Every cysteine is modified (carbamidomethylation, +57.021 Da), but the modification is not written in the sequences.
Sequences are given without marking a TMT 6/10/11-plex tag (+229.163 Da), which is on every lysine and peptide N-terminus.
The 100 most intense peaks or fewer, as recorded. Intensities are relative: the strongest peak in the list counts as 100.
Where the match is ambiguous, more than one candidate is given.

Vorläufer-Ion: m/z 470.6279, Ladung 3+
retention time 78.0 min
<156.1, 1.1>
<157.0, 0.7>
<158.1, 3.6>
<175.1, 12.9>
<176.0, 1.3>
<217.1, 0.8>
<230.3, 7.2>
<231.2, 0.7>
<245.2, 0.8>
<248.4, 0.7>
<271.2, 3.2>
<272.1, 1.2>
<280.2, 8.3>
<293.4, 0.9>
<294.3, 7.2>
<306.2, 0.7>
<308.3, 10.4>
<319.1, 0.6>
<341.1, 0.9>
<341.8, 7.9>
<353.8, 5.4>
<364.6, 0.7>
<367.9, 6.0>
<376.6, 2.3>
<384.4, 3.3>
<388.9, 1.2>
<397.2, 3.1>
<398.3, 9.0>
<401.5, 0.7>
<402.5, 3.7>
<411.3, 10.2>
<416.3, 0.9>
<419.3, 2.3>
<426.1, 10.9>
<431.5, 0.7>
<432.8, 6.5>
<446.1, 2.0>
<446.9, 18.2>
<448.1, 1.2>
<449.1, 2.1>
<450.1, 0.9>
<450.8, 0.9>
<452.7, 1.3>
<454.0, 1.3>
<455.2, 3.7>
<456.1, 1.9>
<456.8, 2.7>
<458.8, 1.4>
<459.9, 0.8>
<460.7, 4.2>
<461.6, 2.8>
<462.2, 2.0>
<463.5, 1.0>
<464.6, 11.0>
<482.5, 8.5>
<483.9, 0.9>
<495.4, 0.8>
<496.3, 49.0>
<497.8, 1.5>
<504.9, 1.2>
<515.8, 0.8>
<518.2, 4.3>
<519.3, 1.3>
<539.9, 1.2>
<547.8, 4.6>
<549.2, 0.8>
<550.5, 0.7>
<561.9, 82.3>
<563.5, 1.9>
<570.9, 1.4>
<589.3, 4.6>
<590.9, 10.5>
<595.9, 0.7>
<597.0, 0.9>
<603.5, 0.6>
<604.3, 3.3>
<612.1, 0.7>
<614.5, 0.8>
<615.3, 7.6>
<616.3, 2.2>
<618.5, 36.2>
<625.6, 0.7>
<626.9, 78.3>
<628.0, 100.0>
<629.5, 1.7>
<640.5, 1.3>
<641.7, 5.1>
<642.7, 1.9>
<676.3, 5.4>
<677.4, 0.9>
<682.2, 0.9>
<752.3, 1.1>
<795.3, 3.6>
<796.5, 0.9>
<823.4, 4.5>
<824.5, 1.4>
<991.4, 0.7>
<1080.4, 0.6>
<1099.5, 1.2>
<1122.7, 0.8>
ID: KFSAVMLR (secure)
PTMs: only the fixed ones; Molecular formula: C59[13C]8H114N14[15N]2O14S; Explained intensity: 42%; Cleavages seen: 7 of 7; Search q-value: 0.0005; Protein match: formate--tetrahydrofolate ligase (PAPYR_5307, A0ABQ8UMU2); Taxon: Paratrimastix pyriformis; Measured neutral mass: 1408.862 Da
Fragment assignments: 175.1: y1, 419.3: y3, 518.2: y4, 589.3: y5, 676.3: y6, 823.4: y7, 294.3: b1^2, 367.9: b2^2, 411.3: b3^2, 446.9: b4^2, 496.3: b5^2, 561.9: b6^2, 618.5: b7^2, 158.1: y1-NH3, 271.2: y2-NH3, 464.6: precursor-H2O^3, 519.3: y4 M+1, 677.4: y6 M+1, 824.5: y7 M+1

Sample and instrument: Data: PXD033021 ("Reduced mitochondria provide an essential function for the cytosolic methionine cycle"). The biological source of the sample is Paratrimastix pyriformis. The sample: material: cells; tmt channels: differential centrifugation subcellular fractions (LOPIT). Proteins were cut into peptides with trypsin. Mass spectrometer: Orbitrap Fusion. Fragmentation method: CID. Fragment m/z values are accurate only to about 0.5.